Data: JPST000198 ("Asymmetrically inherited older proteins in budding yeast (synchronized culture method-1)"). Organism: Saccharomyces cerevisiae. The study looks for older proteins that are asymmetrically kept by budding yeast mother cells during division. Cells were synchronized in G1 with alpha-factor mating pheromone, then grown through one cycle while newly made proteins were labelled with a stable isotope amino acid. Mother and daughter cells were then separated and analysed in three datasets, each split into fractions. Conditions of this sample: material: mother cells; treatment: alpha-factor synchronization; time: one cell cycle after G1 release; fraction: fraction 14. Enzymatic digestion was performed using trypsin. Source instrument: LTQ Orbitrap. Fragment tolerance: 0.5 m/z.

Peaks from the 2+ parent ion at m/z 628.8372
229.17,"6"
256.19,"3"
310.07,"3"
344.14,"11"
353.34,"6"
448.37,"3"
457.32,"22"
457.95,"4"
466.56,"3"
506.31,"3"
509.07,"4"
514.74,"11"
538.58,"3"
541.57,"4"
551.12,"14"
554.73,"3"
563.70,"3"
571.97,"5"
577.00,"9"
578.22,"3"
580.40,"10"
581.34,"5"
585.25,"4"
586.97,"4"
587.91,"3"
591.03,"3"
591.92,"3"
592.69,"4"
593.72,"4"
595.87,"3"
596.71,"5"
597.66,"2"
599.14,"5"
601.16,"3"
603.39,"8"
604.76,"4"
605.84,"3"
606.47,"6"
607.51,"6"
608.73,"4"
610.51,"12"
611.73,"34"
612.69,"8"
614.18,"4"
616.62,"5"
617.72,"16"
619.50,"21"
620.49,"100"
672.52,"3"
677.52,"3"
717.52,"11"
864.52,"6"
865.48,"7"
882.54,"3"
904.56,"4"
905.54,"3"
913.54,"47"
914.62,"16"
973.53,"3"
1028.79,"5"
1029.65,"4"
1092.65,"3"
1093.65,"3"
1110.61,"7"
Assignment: NNDPVHNISLK[Label:13C(6)] - 99%
Elemental formula: C47[13C]6H87N17O18
Theoretical neutral mass: 1255.6616 Da
Precursor mass error: -1.4 ppm
Intensity explained: 28%
Order not fixed by the main ion series: P4-V5, N7-I8, S9-K11
Marked peaks:
913.54  y8+
457.32  y8++
914.62  y8+ 13C
717.52  y6+
514.74  y9++
344.14  b3+
580.40  y5+
229.17  b2+
353.34  y3+
581.34  y5+ 13C
904.56  b8+
973.53  b9-H2O+